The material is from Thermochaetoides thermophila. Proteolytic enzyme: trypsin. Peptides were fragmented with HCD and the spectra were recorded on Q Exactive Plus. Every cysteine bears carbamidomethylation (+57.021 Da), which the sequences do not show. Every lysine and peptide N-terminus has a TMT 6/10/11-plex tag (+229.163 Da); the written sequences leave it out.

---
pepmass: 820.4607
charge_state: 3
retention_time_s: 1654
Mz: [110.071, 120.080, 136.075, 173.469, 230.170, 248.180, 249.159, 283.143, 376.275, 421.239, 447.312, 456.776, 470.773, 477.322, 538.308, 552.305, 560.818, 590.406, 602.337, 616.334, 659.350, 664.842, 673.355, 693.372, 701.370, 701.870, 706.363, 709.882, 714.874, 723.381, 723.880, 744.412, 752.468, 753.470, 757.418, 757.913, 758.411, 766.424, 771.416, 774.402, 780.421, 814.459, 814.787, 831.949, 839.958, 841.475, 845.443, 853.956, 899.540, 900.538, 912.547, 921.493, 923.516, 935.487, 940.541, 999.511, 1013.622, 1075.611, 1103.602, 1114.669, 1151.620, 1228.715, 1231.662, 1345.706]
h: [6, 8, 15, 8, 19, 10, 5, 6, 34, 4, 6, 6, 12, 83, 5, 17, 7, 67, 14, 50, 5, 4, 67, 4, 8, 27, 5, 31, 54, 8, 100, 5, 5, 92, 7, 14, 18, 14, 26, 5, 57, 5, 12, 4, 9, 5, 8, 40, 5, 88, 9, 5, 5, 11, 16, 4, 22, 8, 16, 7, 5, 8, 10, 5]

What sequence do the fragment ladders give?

The precursor m/z of 820.4607 at charge 3+ translates to a neutral mass of 2458.360 Da.

y series, read from the C-terminus, beginning at water plus a proton (19.018):
y1 376.275: +357.257 = K(+229.16)
y2 477.322: +101.047 = T
y3 590.406: +113.084 = L/I
y4 753.470: +163.064 = Y
y5 900.538: +147.068 = F
y6 1013.622: +113.084 = L/I
y7 1114.669: +101.047 = T
y8 1228.715: +114.046 = N
MH+ exceeds the last y ion by 1230.65, corresponding to an unresolved gap

b ladder as read from the N-terminus, with a proton (1.007) as the base:
b? 841.475: +840.468 = an unresolved gap
b? 940.541: +99.066 = V
b? 1103.602: +163.061 = Y
b? 1231.662: +128.060 = Q
b? 1345.706: +114.044 = N

Putting the steps together: [840.468]VYQNTLFYLTK. This is not a full sequence. L is written for L/I.

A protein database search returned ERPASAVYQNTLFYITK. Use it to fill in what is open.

840.468: [TMT6plex]-ERPASA, 840.466 by calculation
Whole peptide: calculated 2458.363 Da, measured 2458.360.

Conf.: very high
Peak labels: {"120.080": "F immonium", "136.075": "Y immonium", "230.170": "tag ion", "376.275": "y1+", "421.239": "b6++", "470.773": "b7++", "477.322": "y2+", "552.305": "b8++", "590.406": "y3+", "616.334": "b9++", "664.842": "b10-NH3++", "673.355": "b10++", "714.874": "b11-H2O++", "723.880": "b11++", "753.470": "y4+", "771.416": "b12-H2O++", "780.421": "b12++", "814.459": "parent-H2O+++", "814.787": "parent-NH3+++", "841.475": "b6+", "845.443": "b13-NH3++", "853.956": "b13++", "900.538": "y5+", "912.547": "a7+", "923.516": "b7-NH3+", "935.487": "b14++", "940.541": "b7+", "1013.622": "y6+", "1075.611": "a8+", "1103.602": "b8+", "1114.669": "y7+", "1228.715": "y8+", "1231.662": "b9+", "1345.706": "b10+"}